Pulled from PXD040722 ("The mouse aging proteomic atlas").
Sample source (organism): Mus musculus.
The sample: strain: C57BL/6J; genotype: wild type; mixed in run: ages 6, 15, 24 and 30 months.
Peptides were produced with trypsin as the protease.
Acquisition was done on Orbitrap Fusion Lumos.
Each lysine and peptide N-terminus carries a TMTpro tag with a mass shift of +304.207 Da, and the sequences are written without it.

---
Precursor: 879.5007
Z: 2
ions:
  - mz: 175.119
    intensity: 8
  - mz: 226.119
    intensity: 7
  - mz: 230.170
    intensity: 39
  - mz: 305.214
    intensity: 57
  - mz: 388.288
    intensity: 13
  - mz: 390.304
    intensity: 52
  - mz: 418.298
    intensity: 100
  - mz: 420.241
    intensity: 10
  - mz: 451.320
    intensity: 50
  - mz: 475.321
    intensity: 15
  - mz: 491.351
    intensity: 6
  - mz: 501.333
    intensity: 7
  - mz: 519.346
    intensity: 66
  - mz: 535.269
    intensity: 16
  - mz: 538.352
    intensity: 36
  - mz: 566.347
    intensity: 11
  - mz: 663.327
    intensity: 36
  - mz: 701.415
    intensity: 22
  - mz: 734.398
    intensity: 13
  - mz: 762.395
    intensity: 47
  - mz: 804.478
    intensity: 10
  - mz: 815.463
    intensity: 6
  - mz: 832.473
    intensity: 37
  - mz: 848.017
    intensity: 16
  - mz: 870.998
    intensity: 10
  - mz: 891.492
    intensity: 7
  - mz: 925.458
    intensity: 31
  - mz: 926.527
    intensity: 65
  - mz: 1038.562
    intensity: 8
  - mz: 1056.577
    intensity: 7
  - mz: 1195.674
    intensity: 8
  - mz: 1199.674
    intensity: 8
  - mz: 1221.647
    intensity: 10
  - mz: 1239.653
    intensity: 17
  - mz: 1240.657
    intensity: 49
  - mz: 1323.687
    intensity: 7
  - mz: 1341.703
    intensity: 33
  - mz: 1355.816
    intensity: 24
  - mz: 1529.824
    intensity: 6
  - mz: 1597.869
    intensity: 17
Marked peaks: 451.32: y1+ +K, 538.35: y2+ +S, 701.42: y3+ +Y, 926.53: y5+ +PQ, 1239.65: y8+ +PSE, 418.30: b1+ +I, 519.35: b2+ +T, 832.47: b5+ +PSE, 1221.65: y8-H2O+, 1323.69: y9-NH3+, 501.33: b2-H2O+, 390.30: a1+, 491.35: a2+, 804.48: a5+, 226.12: int. PQ, 305.21: tag ion
Proposed sequence: ITPSEPQYSK
Reliability: 0.99
Modified residues: only the fixed ones | Chemical formula: C67[13C]14H130N14[15N]4O24 | Precursor error: +0.7 ppm | Intensity explained: 56% | Protein: Obscurin (Obscn, A2AAJ9) | Location: 7562-7571 | Organism: Mus musculus | Observed mass: 1756.987 Da | Order not shown by the fragments: P3-E5, P6-Q7